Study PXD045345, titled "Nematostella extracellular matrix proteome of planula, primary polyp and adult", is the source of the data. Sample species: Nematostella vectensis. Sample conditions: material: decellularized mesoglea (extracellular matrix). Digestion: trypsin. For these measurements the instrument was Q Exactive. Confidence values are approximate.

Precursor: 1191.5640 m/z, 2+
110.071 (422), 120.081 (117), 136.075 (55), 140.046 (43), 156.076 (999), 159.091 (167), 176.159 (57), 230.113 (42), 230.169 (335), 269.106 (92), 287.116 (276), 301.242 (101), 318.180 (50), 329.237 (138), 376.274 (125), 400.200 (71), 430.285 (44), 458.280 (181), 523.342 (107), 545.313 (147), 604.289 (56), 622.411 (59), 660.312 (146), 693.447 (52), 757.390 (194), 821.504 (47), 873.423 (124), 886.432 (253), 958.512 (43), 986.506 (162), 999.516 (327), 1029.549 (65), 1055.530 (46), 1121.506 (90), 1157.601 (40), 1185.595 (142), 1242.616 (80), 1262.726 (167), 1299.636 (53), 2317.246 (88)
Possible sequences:
1. (+229.16)-VESPDELWGGSTQYGFLMH (0.99)
Modified residues: a TMT 6/10/11-plex tag on the N-terminus
Theoretical neutral mass: 2381.1201 Da
Explained intensity: 75%
Bond coverage: 13 of 18
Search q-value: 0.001
Protein: Uncharacterized protein (NEMVEDRAFT_v1g162633, A7RTU8)
Protein's organism: Nematostella vectensis
Marked peaks: 156.08 = y1; 287.12 = y2; 400.20 = y3; 604.29 = y5; 329.24 = b1; 458.28 = b2; 545.31 = b3; 757.39 = b5; 886.43 = b6; 999.52 = b7; 1185.60 = b8; 1242.62 = b9; 1299.64 = b10; 269.11 = y2-H2O; 301.24 = a1; 430.29 = a2; 1157.60 = a8; 230.11 = internal TQ; 318.18 = internal GFL; 110.07 = immonium H; 120.08 = immonium F; 136.08 = immonium Y; 159.09 = immonium W; 230.17 = cleaved tag